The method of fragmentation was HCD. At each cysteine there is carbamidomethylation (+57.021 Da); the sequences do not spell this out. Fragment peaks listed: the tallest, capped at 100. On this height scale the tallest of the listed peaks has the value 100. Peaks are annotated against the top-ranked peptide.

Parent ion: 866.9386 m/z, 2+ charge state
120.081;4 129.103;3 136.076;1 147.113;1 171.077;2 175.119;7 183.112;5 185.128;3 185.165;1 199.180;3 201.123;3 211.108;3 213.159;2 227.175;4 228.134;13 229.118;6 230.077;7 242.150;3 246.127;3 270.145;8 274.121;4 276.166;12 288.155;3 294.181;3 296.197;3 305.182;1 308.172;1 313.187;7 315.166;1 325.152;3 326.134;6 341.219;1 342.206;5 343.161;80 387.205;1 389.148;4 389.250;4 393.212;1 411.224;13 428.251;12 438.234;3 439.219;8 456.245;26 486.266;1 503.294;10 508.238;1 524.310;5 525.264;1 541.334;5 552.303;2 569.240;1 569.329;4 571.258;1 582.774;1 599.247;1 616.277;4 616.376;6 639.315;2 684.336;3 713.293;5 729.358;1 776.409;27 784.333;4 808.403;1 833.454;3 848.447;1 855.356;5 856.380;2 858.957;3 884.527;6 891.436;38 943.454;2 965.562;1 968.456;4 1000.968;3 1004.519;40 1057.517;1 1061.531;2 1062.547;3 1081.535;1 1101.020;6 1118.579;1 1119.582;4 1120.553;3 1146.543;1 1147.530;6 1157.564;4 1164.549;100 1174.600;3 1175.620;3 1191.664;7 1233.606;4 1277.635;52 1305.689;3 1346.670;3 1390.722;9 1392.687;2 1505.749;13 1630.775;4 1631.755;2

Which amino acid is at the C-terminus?
Arginine [R].

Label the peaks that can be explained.
y1 at 175.119; y2 at 276.166; y3 at 389.250; y4 at 503.294; y5 at 616.376; y6 at 776.409; y7 at 891.436; y8 at 1004.519; y9 at 1164.549; y9++ at 582.774; y10 at 1277.635; y10++ at 639.315; y11 at 1390.722; y12 at 1505.749; b2 at 228.134; b3 at 343.161; b4 at 456.245; b5 at 569.329; b6 at 729.358; y4-NH3 at 486.266; y9-H2O at 1146.543; y9-NH3 at 1147.530; b2-NH3 at 211.108; b3-H2O at 325.152; b3-NH3 at 326.134; b4-H2O at 438.234; b4-NH3 at 439.219; b5-NH3 at 552.303; a3 at 315.166; a4 at 428.251; a5 at 541.334; internal-LL-CO at 199.180; internal-DL-CO at 201.123; internal-LL at 227.175; internal-DL at 229.118; internal-ND at 230.077; internal-LC-CO at 246.127; internal-LC at 274.121; internal-LNI at 341.219; internal-LLC at 387.205; internal-CLD at 389.148

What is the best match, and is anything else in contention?
LNDLLCLDCLNITR
Est. probability: 99%

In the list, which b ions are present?
b2, b3, b4, b5 and b6.